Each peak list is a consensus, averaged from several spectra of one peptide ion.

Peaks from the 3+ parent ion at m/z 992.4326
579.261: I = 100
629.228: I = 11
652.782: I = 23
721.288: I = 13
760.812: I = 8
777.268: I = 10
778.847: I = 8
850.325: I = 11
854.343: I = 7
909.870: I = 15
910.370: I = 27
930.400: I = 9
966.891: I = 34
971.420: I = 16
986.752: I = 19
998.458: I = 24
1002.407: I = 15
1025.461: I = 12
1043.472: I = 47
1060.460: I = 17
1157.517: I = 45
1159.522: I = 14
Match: LGLSIDEDEAPEADTDM[Oxidation]PPLEDDAGESK
Confidence: 90%
Next best: none close
Modified residues: oxidation on M17; Matched intensity: 73%
Fragment assignments: y7 721.288, y8 850.325, y10 1060.460, y11 1157.517, y11++ 579.261, y12++ 652.782, y14++ 760.812, y18++ 966.891, y19++ 1002.407, b10 1043.472, b10-H2O 1025.461, parent-NH3+++ 986.752, int(PEADTD) 629.228

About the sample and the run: In terms of species, the sample is from Zea mays. Fragmentation mode: CID.